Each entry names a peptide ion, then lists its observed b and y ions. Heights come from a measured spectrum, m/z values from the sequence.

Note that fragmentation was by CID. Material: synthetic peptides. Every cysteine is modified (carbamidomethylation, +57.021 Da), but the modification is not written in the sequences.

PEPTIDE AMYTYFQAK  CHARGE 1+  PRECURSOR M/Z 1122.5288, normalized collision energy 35
346.208|17 y3,366.148|5 b3,467.196|11 b4,493.277|100 y4,630.259|24 b5,
656.340|56 y5,757.388|80 y6,777.328|33 b6,905.386|27 b7,920.451|56 y7,
976.423|65 b8,1051.492|11 y8

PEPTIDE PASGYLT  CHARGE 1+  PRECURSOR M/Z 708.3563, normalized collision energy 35
256.129|5 b3,313.151|4 b4,476.214|54 b5,540.266|8 y5,589.298|100 b6,
611.304|3 y6

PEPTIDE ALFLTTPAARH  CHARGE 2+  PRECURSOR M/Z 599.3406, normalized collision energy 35
185.128|2 b2,276.156|1 y5^2,312.178|4 y2,326.680|1 y6^2,332.197|26 b3,
377.204|3 y7^2,383.215|3 y3,433.746|12 y8^2,445.281|12 b4,454.252|3 y4,
507.280|51 y9^2,521.806|2 b10^2,546.329|14 b5,551.305|100 y5,563.822|4 y10^2,
647.376|7 b6,652.353|44 y6,753.400|68 y7,866.484|18 y8,1013.553|6 y9,
1042.604|18 b10

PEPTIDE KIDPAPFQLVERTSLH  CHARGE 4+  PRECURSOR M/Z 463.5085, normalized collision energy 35
156.077|1 y1,263.155|8 b5^2,311.682|3 b6^2,357.213|3 b3,371.696|2 y6^2,
385.216|2 b7^2,421.230|4 y7^2,442.910|100 y11^3,449.245|5 b8^2,454.266|16 b4,
457.241|2 y4,477.772|9 y8^2,505.787|2 b9^2,525.303|27 b5,541.801|10 y9^2,
565.986|2 b15^3,574.977|10 y15^3,615.336|6 y10^2,663.862|67 y11^2

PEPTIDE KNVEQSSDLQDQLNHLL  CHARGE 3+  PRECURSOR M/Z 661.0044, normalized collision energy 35
245.186|3 y2,342.214|2 b3,343.677|2 b6^2,369.219|1 y6^2,382.245|10 y3,
426.732|3 y7^2,444.707|4 b8^2,471.256|3 b4,490.762|9 y8^2,496.288|23 y4,
501.249|12 b9^2,547.304|10 y9^2,565.278|22 b10^2,599.315|6 b5,604.817|5 y10^2,
609.372|15 y5,622.791|12 b11^2,648.333|1 y11^2,686.347|12 b6,691.849|5 y12^2,
737.430|7 y6,743.363|31 b13^2,755.878|3 y13^2,773.379|3 b7,800.384|20 b14^2,
820.400|3 y14^2,852.457|24 y7,868.914|58 b15^2,869.934|18 y15^2,888.406|10 b8,
925.456|100 b16^2,926.955|24 y16^2,980.516|8 y8,1001.490|7 b9,1093.600|2 y9,
1129.548|3 b10

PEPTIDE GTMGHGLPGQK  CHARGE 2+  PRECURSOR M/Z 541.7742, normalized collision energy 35
275.171|2 y2,332.193|6 y3,347.138|2 b4,368.709|30 y7^2,397.219|20 y8^2,
404.692|1 b9^2,429.246|100 y4,462.740|41 y9^2,468.721|4 b10^2,484.197|32 b5,
513.263|8 y10^2,599.351|47 y6,654.303|74 b7,736.410|20 y7,751.356|4 b8,
793.432|23 y8,808.377|5 b9,924.472|5 y9,936.436|17 b10

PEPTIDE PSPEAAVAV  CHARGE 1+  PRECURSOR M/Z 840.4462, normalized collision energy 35
411.187|13 b4,482.225|10 b5,553.262|36 b6,652.330|100 b7,656.361|24 y7,
723.367|84 b8

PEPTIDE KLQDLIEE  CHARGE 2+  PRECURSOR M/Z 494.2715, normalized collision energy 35
148.060|11 y1,242.186|3 b2,243.140|3 b4^2,277.103|35 y2,356.224|4 b6^2,
370.245|15 b3,390.187|15 y3,420.745|13 b7^2,485.272|26 b4,598.356|22 b5,
618.298|14 y5,711.440|100 b6,746.357|2 y6,840.483|66 b7